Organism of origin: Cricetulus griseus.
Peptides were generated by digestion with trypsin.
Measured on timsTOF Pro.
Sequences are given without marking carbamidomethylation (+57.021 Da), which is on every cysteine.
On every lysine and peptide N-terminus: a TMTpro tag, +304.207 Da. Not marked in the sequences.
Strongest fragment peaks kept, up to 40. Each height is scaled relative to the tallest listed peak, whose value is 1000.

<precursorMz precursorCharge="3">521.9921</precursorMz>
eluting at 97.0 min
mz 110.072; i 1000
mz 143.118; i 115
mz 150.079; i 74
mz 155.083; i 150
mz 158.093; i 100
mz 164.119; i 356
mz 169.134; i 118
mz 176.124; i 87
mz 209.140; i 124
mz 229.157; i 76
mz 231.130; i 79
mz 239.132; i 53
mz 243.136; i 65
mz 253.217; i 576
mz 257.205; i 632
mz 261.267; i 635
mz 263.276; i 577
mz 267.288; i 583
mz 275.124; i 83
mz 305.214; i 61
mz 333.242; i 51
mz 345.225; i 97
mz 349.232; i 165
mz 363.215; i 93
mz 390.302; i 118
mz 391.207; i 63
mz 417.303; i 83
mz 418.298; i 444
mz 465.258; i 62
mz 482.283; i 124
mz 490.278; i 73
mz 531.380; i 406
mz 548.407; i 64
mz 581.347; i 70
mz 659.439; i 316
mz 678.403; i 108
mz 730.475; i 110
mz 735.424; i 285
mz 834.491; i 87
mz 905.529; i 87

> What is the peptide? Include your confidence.
LLQAVGPVHVAR (99%)

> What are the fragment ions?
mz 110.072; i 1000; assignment Imm-H
mz 143.118; i 115; assignment ?
mz 150.079; i 74; assignment ?
mz 155.083; i 150; assignment internal GP
mz 158.093; i 100; assignment y1-NH3
mz 164.119; i 356; assignment ?
mz 169.134; i 118; assignment ?
mz 176.124; i 87; assignment ?
mz 209.140; i 124; assignment ?
mz 229.157; i 76; assignment ?
mz 231.130; i 79; assignment ?
mz 239.132; i 53; assignment ?
mz 243.136; i 65; assignment ?
mz 253.217; i 576; assignment ?
mz 257.205; i 632; assignment ?
mz 261.267; i 635; assignment ?
mz 263.276; i 577; assignment ?
mz 267.288; i 583; assignment ?
mz 275.124; i 83; assignment ?
mz 305.214; i 61; assignment whole tag
mz 333.242; i 51; assignment ?
mz 345.225; i 97; assignment y3
mz 349.232; i 165; assignment ?
mz 363.215; i 93; assignment ?
mz 390.302; i 118; assignment a1
mz 391.207; i 63; assignment internal GPVH
mz 417.303; i 83; assignment ?
mz 418.298; i 444; assignment b1
mz 465.258; i 62; assignment y4-NH3
mz 482.283; i 124; assignment y4
mz 490.278; i 73; assignment ?
mz 531.380; i 406; assignment b2
mz 548.407; i 64; assignment ?
mz 581.347; i 70; assignment y5
mz 659.439; i 316; assignment b3
mz 678.403; i 108; assignment y6
mz 730.475; i 110; assignment b4
mz 735.424; i 285; assignment y7
mz 834.491; i 87; assignment y8
mz 905.529; i 87; assignment y9

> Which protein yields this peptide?
26S proteasome non-ATPase regulatory subunit 5 (Psmd5, A0A8C2LA61), residues 71 to 82; number of other genes with the same peptide: 1.